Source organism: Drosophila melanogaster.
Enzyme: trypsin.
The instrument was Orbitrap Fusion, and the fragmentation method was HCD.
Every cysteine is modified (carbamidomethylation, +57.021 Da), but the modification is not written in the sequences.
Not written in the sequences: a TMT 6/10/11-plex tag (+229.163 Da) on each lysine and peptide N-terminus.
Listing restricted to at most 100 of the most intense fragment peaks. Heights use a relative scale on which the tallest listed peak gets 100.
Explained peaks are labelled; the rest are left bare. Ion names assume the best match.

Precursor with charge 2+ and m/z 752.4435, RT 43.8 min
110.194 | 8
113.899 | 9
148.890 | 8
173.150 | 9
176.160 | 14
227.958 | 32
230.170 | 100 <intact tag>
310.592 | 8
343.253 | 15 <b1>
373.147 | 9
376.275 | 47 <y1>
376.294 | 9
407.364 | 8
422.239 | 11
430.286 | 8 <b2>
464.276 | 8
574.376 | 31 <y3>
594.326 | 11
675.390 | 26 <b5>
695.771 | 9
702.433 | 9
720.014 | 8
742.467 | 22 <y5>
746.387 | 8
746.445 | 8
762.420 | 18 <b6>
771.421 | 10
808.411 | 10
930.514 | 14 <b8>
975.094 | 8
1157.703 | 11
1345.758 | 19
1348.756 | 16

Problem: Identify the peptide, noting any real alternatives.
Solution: LSSSASPAPTK
Probability: 99%

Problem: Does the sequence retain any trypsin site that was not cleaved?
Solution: No missed cleavages.